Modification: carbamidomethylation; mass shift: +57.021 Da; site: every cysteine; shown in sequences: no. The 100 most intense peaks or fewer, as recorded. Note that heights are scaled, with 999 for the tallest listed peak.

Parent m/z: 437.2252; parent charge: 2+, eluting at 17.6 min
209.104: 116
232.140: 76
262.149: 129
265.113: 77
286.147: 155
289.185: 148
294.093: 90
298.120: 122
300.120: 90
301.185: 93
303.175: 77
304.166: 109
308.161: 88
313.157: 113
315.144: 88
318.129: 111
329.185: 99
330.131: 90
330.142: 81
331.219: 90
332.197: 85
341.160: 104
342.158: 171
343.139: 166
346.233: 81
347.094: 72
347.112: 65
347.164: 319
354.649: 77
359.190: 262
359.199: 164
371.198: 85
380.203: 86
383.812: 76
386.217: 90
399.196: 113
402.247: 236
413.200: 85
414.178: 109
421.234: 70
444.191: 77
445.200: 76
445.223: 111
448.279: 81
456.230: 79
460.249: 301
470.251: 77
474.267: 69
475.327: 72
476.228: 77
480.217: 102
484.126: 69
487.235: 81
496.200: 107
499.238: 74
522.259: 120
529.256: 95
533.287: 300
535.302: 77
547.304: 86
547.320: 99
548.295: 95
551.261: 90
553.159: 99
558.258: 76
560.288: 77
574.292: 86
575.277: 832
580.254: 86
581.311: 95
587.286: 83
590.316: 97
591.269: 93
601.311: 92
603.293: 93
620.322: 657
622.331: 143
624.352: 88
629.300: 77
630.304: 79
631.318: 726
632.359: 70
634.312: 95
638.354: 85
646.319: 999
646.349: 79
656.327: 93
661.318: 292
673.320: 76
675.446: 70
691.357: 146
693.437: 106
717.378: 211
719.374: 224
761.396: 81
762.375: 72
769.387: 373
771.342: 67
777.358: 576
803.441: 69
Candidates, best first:
1) NLADIDGR 99%
Molecular formula: C35H60N12O14
Error: +0.7 ppm
Share of listed intensity explained: 20%
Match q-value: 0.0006
Observed mass: 872.436 Da
Order taken from the database: G7-R8
Interpreted peaks: y(2)+ (232.14) | y(3)+ (347.16) | y(4)+ (460.25) | y(5)+ (575.28) | y(6)+ (646.32) | y(7)++ (380.20) | y(3)-NH3+ (330.14) | y(6)-NH3++ (315.14) | y(7)-H2O++ (371.20)

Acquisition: The sample analysed here came from Brucella abortus. The sample: material: cell lysate; extract: Strep-tag affinity pull-down of MpcA (MagStrep XT beads). Peptides were produced with trypsin as the protease. What were the spectra measured on? timsTOF Pro.